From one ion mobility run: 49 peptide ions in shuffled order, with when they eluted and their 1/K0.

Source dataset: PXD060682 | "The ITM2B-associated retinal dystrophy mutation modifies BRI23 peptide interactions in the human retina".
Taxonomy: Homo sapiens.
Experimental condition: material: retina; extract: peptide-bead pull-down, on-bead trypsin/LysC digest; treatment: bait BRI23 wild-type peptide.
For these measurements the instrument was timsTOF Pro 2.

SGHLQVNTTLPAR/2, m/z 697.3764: 15.6 min, 1/K0 0.984
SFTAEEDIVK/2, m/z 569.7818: 20.8 min, 1/K0 0.913
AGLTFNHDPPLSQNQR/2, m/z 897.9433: 20.2 min, 1/K0 1.118
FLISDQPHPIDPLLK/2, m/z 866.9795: 33.8 min, 1/K0 1.142
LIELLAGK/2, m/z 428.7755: 29.3 min, 1/K0 0.767
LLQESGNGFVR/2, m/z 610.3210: 19.0 min, 1/K0 0.928
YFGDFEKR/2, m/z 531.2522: 16.7 min, 1/K0 0.876
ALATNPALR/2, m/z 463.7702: 13.4 min, 1/K0 0.819
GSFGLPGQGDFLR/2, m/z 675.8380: 34.3 min, 1/K0 0.976
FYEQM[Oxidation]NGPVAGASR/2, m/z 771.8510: 19.9 min, 1/K0 1.025
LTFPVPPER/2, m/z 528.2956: 29.2 min, 1/K0 0.868
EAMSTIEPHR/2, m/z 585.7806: 10.6 min, 1/K0 0.903
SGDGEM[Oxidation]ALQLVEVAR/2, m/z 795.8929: 35.9 min, 1/K0 1.040
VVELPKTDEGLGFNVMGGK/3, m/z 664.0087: 32.8 min, 1/K0 0.953
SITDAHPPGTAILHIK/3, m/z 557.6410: 24.2 min, 1/K0 0.908
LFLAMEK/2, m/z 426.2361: 26.9 min, 1/K0 0.776
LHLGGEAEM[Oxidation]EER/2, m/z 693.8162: 15.2 min, 1/K0 0.962
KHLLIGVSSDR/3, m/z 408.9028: 12.3 min, 1/K0 0.775
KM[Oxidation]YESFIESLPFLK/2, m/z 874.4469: 41.3 min, 1/K0 1.102
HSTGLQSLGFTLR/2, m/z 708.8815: 31.1 min, 1/K0 1.011
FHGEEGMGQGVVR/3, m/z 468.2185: 12.8 min, 1/K0 0.776
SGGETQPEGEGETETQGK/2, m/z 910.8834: 6.6 min, 1/K0 1.048
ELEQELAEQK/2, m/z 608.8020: 15.3 min, 1/K0 0.939
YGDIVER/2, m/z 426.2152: 11.4 min, 1/K0 0.788
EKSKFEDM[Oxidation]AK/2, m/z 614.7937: 8.2 min, 1/K0 0.911
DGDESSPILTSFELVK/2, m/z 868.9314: 40.6 min, 1/K0 1.094
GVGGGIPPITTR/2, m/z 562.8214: 21.6 min, 1/K0 0.884
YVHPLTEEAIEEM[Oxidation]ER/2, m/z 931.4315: 30.4 min, 1/K0 1.144
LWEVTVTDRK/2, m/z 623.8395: 21.2 min, 1/K0 0.960
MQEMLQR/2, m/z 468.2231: 12.2 min, 1/K0 0.812
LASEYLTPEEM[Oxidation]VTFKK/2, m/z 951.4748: 32.4 min, 1/K0 1.185
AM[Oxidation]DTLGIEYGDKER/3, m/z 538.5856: 20.9 min, 1/K0 0.869
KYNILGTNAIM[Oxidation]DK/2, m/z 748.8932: 20.7 min, 1/K0 1.035
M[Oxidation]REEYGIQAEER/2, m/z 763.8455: 12.8 min, 1/K0 1.025
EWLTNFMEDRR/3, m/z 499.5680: 33.9 min, 1/K0 0.785
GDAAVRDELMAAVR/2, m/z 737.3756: 28.1 min, 1/K0 1.024
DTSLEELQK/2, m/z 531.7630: 16.3 min, 1/K0 0.853
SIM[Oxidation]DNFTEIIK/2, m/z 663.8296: 38.8 min, 1/K0 0.968
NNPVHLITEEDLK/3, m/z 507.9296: 24.8 min, 1/K0 0.823
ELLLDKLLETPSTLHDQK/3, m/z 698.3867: 38.3 min, 1/K0 0.976
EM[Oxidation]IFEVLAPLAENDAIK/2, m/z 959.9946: 42.1 min, 1/K0 1.168
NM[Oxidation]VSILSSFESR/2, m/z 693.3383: 40.4 min, 1/K0 0.980
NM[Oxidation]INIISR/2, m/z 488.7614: 26.3 min, 1/K0 0.849
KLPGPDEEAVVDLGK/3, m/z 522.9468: 25.3 min, 1/K0 0.789
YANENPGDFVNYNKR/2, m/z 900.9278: 19.2 min, 1/K0 1.104
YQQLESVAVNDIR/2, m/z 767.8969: 26.3 min, 1/K0 1.037
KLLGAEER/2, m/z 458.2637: 7.7 min, 1/K0 0.824
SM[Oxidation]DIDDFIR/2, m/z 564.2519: 34.9 min, 1/K0 0.874
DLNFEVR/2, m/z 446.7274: 24.0 min, 1/K0 0.814